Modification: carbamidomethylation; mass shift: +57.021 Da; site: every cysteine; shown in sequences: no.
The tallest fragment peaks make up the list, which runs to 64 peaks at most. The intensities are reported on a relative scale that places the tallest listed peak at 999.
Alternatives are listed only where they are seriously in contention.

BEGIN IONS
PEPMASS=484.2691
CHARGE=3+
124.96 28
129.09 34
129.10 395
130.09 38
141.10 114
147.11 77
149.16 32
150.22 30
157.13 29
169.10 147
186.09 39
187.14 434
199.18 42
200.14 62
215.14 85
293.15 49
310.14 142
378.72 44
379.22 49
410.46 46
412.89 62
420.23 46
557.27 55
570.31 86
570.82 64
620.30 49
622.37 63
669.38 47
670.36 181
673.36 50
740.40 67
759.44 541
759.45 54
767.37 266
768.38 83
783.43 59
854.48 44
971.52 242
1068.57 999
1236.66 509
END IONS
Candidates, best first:
  TLPAPPDHPPRPR	very high
Modifications: none
Calculated monoisotopic mass: 1449.7841 Da
Precursor error: +1.0 ppm
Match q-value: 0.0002
Source protein: protein-tyrosine-phosphatase (LOC113497970, A0A7E5VZB1)
Residues: 546-558
Organism: Trichoplusia ni
Precursor neutral mass: 1449.785 Da
Interpreted peaks:
int(PA-CO): 141.10
int(PA): 169.10
a(2): 187.14
b(2): 215.14
int(PPD): 310.14
y(11)^3: 412.89
y(10)^2: 570.31
y(6): 759.44
y(8): 971.52
y(9): 1068.57
y(11): 1236.66

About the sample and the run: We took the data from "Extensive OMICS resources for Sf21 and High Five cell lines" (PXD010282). Species listed for the study: Spodoptera frugiperda and Trichoplusia ni. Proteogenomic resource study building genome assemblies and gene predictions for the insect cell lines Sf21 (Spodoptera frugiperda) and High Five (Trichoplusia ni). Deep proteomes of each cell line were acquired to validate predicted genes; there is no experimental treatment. Digestion protease: trypsin. Where isotope peaks gave a fragment's charge, it was converted to its singly charged m/z.